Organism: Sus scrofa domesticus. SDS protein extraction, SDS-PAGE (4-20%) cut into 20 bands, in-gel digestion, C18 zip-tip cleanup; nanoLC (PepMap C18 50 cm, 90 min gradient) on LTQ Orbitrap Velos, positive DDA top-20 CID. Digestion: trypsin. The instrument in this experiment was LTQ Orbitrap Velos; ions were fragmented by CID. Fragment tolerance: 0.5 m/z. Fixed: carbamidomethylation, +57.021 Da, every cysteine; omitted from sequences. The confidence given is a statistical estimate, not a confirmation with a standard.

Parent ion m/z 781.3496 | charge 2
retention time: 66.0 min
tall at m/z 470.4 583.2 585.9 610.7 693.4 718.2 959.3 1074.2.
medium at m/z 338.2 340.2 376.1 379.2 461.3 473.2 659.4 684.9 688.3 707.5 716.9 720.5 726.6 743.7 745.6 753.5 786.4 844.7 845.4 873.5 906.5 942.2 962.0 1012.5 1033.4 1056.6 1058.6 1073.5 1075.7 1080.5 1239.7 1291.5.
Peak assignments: 470.4 (y4); 583.2 (y5 +L); 959.3 (y8 +DTC); 1073.5 (y9 +N); 376.1 (b3 +FDL); 718.2 (b6 +LND); 461.3 (a4)
Putative peptide: FDLLNDTCLEGHQ (prob. 99%)
Mods: only the fixed ones; Matched intensity: 31%; Bond coverage: 6 of 12; Measured neutral mass: 1560.685 Da; Residues the ladder does not order: F1-L3, T7-C8, E10-Q13